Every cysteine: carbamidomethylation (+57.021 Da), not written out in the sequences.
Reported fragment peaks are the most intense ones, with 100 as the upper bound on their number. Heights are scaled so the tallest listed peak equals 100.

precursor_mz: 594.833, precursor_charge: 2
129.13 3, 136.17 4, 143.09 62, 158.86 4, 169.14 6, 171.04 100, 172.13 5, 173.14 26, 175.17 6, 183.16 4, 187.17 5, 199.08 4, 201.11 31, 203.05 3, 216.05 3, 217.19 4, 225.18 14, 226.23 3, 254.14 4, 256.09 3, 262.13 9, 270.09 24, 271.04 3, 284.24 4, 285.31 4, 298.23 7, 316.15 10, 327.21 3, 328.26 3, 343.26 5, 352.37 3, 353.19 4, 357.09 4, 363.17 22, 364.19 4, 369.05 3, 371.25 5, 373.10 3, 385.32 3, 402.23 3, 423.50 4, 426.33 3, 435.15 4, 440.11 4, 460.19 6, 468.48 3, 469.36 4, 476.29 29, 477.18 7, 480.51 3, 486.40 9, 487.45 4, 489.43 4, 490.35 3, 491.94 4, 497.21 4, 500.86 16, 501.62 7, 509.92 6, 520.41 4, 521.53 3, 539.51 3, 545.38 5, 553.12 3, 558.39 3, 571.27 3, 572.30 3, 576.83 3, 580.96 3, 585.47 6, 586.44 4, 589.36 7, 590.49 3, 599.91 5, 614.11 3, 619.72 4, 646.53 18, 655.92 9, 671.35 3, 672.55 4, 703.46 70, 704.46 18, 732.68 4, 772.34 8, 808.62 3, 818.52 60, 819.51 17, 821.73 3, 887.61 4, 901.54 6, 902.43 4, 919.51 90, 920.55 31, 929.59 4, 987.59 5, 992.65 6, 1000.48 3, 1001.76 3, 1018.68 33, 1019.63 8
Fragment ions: 175.17 [y1], 262.13 [y2], 363.17 [y3], 476.29 [y4], 589.36 [y5], 646.53 [y6], 703.46 [y7], 818.52 [y8], 919.51 [y9], 1018.68 [y10], 171.04 [b2], 270.09 [b3], 371.25 [b4], 486.40 [b5], 901.54 [y9-H2O], 500.86 [y10-H2O++], 353.19 [b4-H2O], 143.09 [a2], 364.19 [y3 M+1], 477.18 [y4 M+1], 590.49 [y5 M+1], 704.46 [y7 M+1], 819.51 [y8 M+1], 920.55 [y9 M+1], 1019.63 [y10 M+1]
Suggested sequence: AVVTDGGIITSR (0.99)
Modified residues: none; Molecular formula: C50H89N15O18; Calculated monoisotopic mass: 1187.6510 Da; Explained intensity: 65%; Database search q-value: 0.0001; Source protein: Type 1 glutamine amidotransferase (KEC54_04405, A0AAX3WKA5); Taxon: Methylorubrum extorquens; Measured neutral mass: 1187.651 Da; Order not fixed by the main ion series: A1-V2

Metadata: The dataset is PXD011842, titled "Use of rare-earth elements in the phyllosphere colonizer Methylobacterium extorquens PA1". Sample source (organism): Methylorubrum extorquens PA1. Proteins were cut into peptides with trypsin. MS/MS on Orbitrap Fusion, fragmentation by HCD. Fragments were measured at unit resolution, so match them within 0.5 m/z.